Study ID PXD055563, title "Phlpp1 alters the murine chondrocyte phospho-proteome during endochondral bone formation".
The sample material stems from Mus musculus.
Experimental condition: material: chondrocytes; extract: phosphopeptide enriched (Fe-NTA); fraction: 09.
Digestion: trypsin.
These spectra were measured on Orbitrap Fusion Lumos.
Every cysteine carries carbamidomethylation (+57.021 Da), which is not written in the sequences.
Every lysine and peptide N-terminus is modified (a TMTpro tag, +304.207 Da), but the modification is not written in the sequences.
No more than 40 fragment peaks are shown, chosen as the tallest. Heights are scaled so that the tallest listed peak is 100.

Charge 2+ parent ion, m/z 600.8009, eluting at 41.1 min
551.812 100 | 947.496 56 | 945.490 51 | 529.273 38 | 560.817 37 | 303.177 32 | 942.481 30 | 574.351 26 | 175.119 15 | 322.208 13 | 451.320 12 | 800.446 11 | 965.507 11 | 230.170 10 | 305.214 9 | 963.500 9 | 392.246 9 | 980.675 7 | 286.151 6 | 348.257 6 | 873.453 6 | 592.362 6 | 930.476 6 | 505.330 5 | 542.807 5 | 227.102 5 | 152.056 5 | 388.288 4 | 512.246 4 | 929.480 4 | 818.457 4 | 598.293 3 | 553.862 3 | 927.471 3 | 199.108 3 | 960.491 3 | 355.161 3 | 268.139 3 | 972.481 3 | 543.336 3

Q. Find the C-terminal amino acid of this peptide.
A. Arginine, symbol R.

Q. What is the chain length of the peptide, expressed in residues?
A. Number of residues: 7.

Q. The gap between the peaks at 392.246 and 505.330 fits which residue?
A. Gap of 113.084 observed, consistent with residue mass 113.084 for leucine or isoleucine (L/I).

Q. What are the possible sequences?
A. SIS(ph)PEQR
Estimated probability: 0.99
Lower-ranked matches: none

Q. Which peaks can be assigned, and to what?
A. {"y1": 175.119, "int. PE-28": 199.108, "int. PE": 227.102, "y2-17": 286.151, "y2": 303.177, "intact tag": 305.214, "int. PEQ": 355.161, "b1": 392.246, "b2": 505.330, "y4-17": 512.246, "y4": 529.273, "precursor-98^2+": 551.812, "b3-98": 574.351, "y5-98": 598.293, "b5-98": 800.446}

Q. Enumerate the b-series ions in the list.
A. b1 and b2.

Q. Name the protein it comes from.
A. Serine/threonine-protein kinase WNK4 (Wnk4, Q80UE6), residues 781 to 787.

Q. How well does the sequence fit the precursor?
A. Calculated m/z: 600.8009; error: 0.0 ppm.